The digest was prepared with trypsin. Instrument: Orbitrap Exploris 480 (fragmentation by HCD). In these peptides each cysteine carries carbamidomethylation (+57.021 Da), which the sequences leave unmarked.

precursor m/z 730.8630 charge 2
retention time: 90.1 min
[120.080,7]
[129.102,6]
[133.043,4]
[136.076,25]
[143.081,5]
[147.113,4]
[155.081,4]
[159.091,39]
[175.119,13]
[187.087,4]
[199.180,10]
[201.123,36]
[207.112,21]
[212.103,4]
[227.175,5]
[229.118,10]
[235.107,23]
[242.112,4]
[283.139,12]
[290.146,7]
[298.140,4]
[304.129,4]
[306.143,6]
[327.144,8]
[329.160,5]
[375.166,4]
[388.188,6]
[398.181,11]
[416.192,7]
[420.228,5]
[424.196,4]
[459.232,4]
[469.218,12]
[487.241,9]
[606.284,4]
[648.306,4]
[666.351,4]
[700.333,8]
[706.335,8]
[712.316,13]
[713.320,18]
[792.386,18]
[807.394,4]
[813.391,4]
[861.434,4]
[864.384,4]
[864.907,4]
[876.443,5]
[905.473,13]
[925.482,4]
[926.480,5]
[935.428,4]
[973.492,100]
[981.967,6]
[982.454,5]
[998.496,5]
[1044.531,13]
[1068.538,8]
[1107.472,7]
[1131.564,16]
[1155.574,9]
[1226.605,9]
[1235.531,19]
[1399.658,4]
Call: AYASYISDAVMAAK
Posterior probability: 0.90
PTMs: none | Formula: C65H101N15O21S | Bonds covered: 7 of 13 | Residues whose order the peaks leave open: A1-Y2, S7-V10, M11-A13
Explained peaks: {"129.10": "y(1)-H2O", "136.08": "imm Y", "147.11": "y(1)", "201.12": "y(2)-NH3", "207.11": "a(2)", "235.11": "b(2)", "306.14": "b(3)", "375.17": "b(4)-H2O", "388.19": "y(8)-NH3++", "420.23": "y(4)", "792.39": "y(8)", "905.47": "y(9)", "1068.54": "y(10)", "1155.57": "y(11)", "1226.61": "y(12)"}
Probable second peptide in the scan: AAWSAPGISTLDDR/2 at m/z 730.36, with b(2) 143.08, y(1) 175.12, y(2) 290.15, b(3) 329.16, b(4) 416.19, y(6) 706.34, y(8) 876.44, y(9) 973.49, y(10) 1044.53, y(11) 1131.56